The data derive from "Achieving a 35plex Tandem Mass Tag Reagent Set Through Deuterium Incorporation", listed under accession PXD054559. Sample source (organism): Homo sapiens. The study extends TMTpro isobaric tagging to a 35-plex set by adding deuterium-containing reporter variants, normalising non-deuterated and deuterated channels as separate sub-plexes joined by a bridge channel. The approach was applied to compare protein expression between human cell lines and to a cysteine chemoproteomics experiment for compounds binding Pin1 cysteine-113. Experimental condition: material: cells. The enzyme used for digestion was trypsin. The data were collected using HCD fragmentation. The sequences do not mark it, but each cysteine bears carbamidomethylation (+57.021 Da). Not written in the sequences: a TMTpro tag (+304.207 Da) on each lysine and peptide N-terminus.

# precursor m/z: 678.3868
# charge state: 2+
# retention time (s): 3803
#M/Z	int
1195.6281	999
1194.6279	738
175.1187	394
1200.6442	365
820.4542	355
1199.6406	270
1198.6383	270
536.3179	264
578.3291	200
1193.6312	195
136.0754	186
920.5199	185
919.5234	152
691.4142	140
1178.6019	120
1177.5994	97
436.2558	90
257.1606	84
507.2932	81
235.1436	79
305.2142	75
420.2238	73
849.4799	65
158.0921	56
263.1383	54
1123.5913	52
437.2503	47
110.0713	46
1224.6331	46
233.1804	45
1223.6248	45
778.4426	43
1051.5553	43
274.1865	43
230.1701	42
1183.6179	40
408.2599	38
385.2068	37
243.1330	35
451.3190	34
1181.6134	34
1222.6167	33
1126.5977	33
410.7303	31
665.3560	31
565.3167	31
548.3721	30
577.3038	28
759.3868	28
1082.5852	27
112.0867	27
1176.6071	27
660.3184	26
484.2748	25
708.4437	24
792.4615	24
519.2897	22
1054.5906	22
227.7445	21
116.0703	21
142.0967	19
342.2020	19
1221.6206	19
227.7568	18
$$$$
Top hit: MAALEVYVR (0.99)
Modified residues: only the fixed ones
Formula: C55[13C]7H103N13[15N]2O16S
Bond coverage: 8 of 8
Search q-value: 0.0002
Protein match: Acetyl-CoA carboxylase 1 (ACACA, Q13085)
Species: Homo sapiens
Measured neutral mass: 1354.759 Da
Order not shown by the fragments: none
Labelled peaks:
112.0867: immonium R-NH3
136.0754: immonium Y
158.0921: y1-NH3
175.1187: y1
257.1606: y2-NH3
274.1865: y2
305.2142: whole tag
342.2020: int(LEV)
385.2068: int(AALE)
408.2599: a1
420.2238: y3-NH3
436.2558: b1
437.2503: y3
507.2932: b2
519.2897: y4-NH3
536.3179: y4
578.3291: b3
665.3560: y5
691.4142: b4
778.4426: y6
792.4615: a5
820.4542: b5
849.4799: y7
919.5234: b6
920.5199: y8
1054.5906: a7
1082.5852: b7